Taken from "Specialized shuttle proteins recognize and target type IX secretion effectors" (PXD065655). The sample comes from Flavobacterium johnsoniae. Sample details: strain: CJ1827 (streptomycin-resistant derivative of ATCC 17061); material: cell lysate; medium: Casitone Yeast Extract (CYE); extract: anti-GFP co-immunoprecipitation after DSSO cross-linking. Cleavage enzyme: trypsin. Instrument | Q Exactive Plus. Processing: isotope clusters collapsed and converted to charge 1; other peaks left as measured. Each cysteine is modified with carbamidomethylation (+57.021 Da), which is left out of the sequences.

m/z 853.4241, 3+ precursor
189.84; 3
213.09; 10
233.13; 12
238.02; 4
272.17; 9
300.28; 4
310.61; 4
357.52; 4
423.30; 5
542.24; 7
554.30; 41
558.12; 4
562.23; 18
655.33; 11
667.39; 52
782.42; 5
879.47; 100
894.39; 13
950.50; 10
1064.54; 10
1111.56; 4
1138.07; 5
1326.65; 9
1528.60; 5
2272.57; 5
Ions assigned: y2 (272.17), y5 (554.30), y6 (667.39), y7 (782.42), y8 (879.47), y9 (950.50), y10 (1064.54), y12 (1326.65), b5-H2O (542.24), b6-H2O (655.33), internal PD (213.09), internal PYWD (562.23)
Sequence: LTTEDLIPYWDFNAPDIPNAPR, probability 90%
PTMs: none | Monoisotopic mass: 2557.2489 Da | Matched intensity: 80% | Bond coverage: 8 of 21 | Protein's organism: Flavobacterium johnsoniae | Precursor neutral mass: 2557.250 Da | Order not shown by the fragments: L1-W10, D11-F12, P18-A20, P21-R22